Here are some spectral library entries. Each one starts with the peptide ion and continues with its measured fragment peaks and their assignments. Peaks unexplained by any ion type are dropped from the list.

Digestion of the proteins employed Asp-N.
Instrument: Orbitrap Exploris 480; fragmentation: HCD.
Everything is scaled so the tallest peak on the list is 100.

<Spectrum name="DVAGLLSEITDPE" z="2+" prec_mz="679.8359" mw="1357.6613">
<productMz>187.108 215.103 227.103 242.151 245.113 286.140 312.157 330.167 343.162 355.235 360.142 428.251 456.246 569.334 656.366 767.398</productMz>
<rel_int>14 9 16 7 100 5 5 7 16 4 9 6 12 4 3 6</rel_int>
<ann>"a2" "b2" "y2-18" "AGL internal" "y2" "b3" "LSE-18 internal" "LSE internal" "b4" "AGLL internal" "y3" "a5" "b5" "b6" "b7" "b8-18"</ann>
</Spectrum>
Reliability: 99%

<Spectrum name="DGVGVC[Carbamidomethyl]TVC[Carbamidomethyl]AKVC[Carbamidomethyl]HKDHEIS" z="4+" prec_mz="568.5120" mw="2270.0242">
<productMz>133.043 145.061 173.056 201.124 219.134 244.129 254.114 272.124 311.135 317.128 329.147 343.144 361.156 400.219 428.215 459.239 485.236 510.232 615.281 615.613 618.295 662.328 728.360 733.340 733.839 742.344 791.879 792.378 842.401 865.415 913.913 922.418 1025.448 1124.523 1252.609</productMz>
<rel_int>100 30 52 21 14 35 6 34 8 26 22 11 16 6 6 7 13 9 21 30 7 14 12 23 30 56 36 46 40 7 17 66 16 15 7</rel_int>
<ann>"Imm-C(cam)" "a2" "b2" "y2-18" "y2" "a3" "b3-18" "b3" "b4-18" "GVC[Carbamidomethyl] internal" "b4" "VC[Carbamidomethyl]T-18 internal" "VC[Carbamidomethyl]T internal" "a5" "b5" "VC[Carbamidomethyl]AK internal" "y4" "KDHE internal" "y15^3" "y15^3 iso1" "y10-17^2" "y11^2" "y6" "y12-18^2" "y12-18^2 iso1" "y12^2" "y13^2" "y13^2 iso1" "y14^2" "y7" "y15-17^2" "y15^2" "y8" "y9" "y10"</ann>
</Spectrum>
Reliability: 99%

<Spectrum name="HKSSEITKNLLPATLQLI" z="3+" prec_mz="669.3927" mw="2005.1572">
<productMz>132.102 169.098 242.150 245.186 248.153 252.135 266.162 270.146 355.237 511.290 569.819 626.359 682.356 710.400 710.901 751.923 752.421 760.925 761.428 808.963 817.467 881.498 1251.705</productMz>
<rel_int>50 27 25 66 22 31 44 40 28 37 17 100 34 24 24 46 57 54 91 42 18 32 50</rel_int>
<ann>"y1" "PA internal" "LQ internal" "y2" "b2-18" "PAT-18 internal" "b2" "PAT internal" "y3-18" "PATLQ internal" "b10^2" "b11^2" "b6" "b13^2" "b13^2 iso1" "b14-18^2" "b14-17^2" "b14^2" "b14^2 iso1" "b15-17^2" "b15^2" "b16^2" "b11"</ann>
</Spectrum>
Reliability: 99%